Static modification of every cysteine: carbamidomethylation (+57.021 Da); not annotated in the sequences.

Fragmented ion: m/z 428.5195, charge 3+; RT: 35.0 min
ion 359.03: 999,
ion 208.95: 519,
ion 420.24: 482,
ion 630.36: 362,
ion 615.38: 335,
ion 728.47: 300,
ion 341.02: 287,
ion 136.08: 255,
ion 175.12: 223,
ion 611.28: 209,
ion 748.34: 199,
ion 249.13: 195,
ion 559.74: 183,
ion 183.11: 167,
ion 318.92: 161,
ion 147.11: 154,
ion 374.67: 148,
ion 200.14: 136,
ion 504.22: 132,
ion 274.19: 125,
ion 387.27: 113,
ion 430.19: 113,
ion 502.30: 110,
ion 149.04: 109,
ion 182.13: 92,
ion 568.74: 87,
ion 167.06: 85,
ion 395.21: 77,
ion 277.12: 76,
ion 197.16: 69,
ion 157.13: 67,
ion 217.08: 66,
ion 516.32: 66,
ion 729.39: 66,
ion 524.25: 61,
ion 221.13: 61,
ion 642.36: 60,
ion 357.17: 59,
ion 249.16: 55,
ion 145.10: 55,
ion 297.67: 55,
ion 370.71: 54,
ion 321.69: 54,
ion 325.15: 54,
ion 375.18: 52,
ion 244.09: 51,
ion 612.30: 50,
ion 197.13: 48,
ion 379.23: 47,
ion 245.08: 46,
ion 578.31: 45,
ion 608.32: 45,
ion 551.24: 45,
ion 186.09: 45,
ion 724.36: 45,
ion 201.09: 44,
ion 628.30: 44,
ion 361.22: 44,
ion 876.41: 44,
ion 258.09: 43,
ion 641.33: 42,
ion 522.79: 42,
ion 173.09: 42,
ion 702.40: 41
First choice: FEMQHSEGYR, almost certain, 99%
Calculated monoisotopic mass: 1282.5401 Da
Precursor error: -2.6 ppm
Intensity explained: 24%
Bonds covered: 8 of 9
Explained peaks: 175.12 [y1]; 395.21 [y3]; 524.25 [y4]; 611.28 [y5]; 748.34 [y6]; 374.67 [y6 2+]; 876.41 [y7]; 504.22 [y8 2+]; 568.74 [y9 2+]; 277.12 [b2]; 430.19 [y7-NH3 2+]; 559.74 [y9-H2O 2+]; 249.13 [a2]; 136.08 [imm. Y]

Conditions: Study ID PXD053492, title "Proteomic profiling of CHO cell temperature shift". The sample was obtained from Cricetulus griseus. Cells were lysed in RIPA buffer with sonication, then digested with trypsin by semi-automated SP3. Peptides were separated by nano C18 reversed-phase LC with a 150 min gradient and analysed by Orbitrap DDA (top 20 HCD) in positive mode. Experimental condition: strain: CHO-K1 (monoclonal antibody producing); material: cells; medium: SFM-II; treatment: 37 °C (no shift). The sample was digested using trypsin. Spectra were acquired by HCD fragmentation; the instrument was Orbitrap Eclipse.